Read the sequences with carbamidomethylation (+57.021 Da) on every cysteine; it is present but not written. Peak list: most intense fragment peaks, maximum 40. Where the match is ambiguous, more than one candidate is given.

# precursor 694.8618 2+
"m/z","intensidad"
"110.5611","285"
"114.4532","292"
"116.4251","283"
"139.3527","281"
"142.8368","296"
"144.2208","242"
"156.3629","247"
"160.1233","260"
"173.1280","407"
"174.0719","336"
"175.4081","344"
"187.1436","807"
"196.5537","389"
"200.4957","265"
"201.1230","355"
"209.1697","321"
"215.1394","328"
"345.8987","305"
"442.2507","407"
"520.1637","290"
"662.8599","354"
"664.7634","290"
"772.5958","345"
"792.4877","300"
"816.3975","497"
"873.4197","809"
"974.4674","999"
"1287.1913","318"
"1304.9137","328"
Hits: {"TITVTGPIEACAR": 0.90}
Elemental formula: C58H101N17O20S | Monoisotopic mass: 1387.7129 Da | Matched intensity: 31% | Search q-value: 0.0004 | Protein: Insulin-like growth factor 2 mRNA binding protein 3 (IGF2BP3, A0A671XXG4) | Neutral mass: 1387.709 Da | Stretches of unproven order: T1-I2, T3-V4, P7-R13
Annotated peaks:
187.1436: a2
215.1394: b2
816.3975: y7
873.4197: y8
974.4674: y9

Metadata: Organism(s): Sparus aurata. The protease used was trypsin. Instrument: Q Exactive.